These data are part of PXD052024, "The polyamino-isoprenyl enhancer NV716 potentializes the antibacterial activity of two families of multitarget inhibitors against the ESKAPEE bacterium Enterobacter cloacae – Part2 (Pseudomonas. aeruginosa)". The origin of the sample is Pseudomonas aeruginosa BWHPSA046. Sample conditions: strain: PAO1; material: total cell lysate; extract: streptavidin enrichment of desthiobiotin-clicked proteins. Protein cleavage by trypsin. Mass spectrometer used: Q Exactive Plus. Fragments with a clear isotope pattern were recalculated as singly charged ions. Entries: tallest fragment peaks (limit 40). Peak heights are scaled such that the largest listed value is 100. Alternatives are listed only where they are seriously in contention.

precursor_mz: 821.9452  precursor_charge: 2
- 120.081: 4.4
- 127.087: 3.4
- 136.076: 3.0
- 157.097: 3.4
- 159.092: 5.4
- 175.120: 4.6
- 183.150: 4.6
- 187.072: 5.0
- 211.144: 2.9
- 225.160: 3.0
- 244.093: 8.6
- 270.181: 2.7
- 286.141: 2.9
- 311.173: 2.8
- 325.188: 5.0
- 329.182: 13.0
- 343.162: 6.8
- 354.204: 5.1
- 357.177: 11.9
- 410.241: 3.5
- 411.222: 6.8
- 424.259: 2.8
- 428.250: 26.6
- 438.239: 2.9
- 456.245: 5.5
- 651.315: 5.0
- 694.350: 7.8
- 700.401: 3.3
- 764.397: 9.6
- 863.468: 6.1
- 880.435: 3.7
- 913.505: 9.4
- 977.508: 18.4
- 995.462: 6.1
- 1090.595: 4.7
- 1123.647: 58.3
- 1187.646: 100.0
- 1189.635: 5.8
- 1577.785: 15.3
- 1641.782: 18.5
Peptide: VGEGLPINVIM[+15.9949]TEVR (confidence 99%)
Modified residues: oxidation on M11
Chemical formula: C71H123N19O23S
Calculated monoisotopic mass: 1641.8760 Da
Intensity explained: 71%
Residues the ladder does not order: V1-G2, M11-V14
Assigned peaks:
b2	157.097
y1	175.120
int(LP-CO)	183.150
int(GE)	187.072
int(LP)	211.144
int(GEG)	244.093
b3	286.141
int(PIN)	325.188
b4	343.162
int(GEGL)	357.177
int(PINV)	424.259
a5	428.250
b5-H2O	438.239
b5	456.245
y5	651.315
y6-CH4SO	700.401
y6	764.397
y7	863.468
y8	977.508
y9	1090.595
y10-CH4SO	1123.647
y10	1187.646